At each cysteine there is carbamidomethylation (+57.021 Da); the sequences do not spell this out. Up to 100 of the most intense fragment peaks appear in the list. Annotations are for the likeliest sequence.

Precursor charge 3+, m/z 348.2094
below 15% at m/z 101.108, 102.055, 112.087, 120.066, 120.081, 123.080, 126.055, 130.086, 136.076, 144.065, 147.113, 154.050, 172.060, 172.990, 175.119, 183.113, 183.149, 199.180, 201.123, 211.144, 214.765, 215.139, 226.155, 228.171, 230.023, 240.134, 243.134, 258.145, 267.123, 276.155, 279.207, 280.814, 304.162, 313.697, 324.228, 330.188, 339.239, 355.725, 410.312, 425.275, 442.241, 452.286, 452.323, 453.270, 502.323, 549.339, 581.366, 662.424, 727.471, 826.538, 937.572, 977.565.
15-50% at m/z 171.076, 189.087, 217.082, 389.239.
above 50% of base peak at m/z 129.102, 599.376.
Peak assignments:
129.102 → y1-H2O
599.376 → y5
189.087 → a2
389.239 → y3
217.082 → b2
147.113 → y1
183.149 → internal PI-CO
937.572 → y8-H2O
211.144 → internal PI
258.145 → y2-H2O
727.471 → y6
276.155 → y2
130.086 → y1-NH3
453.270 → internal PILE
324.228 → internal PIL
102.055 → immonium E
502.323 → y4
228.171 → internal VK
826.538 → y7
581.366 → y5-H2O
243.134 → internal LE
355.725 → y6-NH3^2
226.155 → internal KP
452.323 → internal KPIL
215.139 → internal LE-CO
101.108 → immonium K
339.239 → internal KPI
Peptide call: SEVKPILEK [very high, 99%]
Monoisotopic mass: 1041.6070 Da
Error: -0.6 ppm
Intensity explained: 78%
Cleavages seen: 7 of 8
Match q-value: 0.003
From protein: Serine/threonine-protein phosphatase 2A 65 kDa regulatory subunit A alpha isoform (PPP2R1A, P30153)
Protein's organism: Homo sapiens
Measured neutral mass: 1041.606 Da
Order not fixed by the main ion series: S1-E2

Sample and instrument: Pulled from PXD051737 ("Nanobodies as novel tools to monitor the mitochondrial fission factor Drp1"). Species sampled: Homo sapiens. Experimental condition: strain: U2OS; material: cell lysate pull-down (bound fraction); extract: nanotrap immunoprecipitation. Proteins were subjected to digestion with trypsin. Instrument = Q Exactive HF. Charge deconvolution was applied to those fragments whose charge was readable.